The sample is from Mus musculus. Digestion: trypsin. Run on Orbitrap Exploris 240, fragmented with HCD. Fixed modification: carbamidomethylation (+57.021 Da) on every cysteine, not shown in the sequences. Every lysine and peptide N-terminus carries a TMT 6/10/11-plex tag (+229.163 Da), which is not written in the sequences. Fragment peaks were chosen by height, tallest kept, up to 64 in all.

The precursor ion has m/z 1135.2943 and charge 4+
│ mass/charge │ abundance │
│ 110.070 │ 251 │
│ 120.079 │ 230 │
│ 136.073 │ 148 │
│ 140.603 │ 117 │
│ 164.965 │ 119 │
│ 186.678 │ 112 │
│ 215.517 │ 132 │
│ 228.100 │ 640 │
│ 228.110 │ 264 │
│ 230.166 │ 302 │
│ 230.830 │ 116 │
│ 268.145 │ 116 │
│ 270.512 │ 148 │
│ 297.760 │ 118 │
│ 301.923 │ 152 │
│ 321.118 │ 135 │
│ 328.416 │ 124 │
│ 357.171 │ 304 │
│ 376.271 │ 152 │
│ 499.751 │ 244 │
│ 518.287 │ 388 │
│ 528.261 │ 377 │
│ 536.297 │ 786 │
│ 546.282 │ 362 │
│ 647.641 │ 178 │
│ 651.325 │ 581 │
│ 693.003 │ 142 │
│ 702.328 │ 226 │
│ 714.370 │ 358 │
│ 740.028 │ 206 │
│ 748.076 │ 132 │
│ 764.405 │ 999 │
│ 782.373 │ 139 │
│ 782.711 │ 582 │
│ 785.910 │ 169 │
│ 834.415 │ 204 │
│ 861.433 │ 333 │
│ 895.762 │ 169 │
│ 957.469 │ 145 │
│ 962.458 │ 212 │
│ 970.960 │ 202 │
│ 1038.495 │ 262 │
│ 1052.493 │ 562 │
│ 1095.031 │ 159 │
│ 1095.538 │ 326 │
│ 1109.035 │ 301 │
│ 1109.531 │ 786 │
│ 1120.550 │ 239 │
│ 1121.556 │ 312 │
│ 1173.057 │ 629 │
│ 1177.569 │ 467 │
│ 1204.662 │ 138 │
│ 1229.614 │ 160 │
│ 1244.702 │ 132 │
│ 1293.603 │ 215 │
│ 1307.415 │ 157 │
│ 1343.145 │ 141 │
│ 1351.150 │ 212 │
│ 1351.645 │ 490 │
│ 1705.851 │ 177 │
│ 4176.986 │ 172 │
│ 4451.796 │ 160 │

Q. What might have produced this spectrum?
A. GCVPAFHGIVERDGESYLQLQDLLDGFDGPCVLDCK
Match confidence: 0.99

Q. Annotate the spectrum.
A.
y4+ 764.405
b18++ M+1 1109.531
y2+ 536.297
b19++ 1173.057
y3+ 651.325
b17++ 1052.493
b22++ M+1 1351.645
y8+ 1177.569
a3+ 518.287
b8++ 528.261
b3+ 546.282
b5+ 714.370
b6+ 861.433
y7+ M+1 1121.556
internal LQD 357.171
tag ion 230.166
b18++ 1109.035
Imm-H 110.070
b7++ 499.751
y7+ 1120.550
Imm-F 120.079
b16-NH3++ 962.458
b22++ 1351.150
b13++ 834.415
b16++ 970.960
b16+++ 647.641
b20++ 1229.614
y1+ 376.271
Imm-Y 136.073
y21++ 1343.145
b19+++ 782.373

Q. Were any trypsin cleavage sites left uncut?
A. Number missed: 1, directly after R12.

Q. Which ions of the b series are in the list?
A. b3, b5, b6, b7, b8, b13, b16, b17, b18, b19, b20 and b22.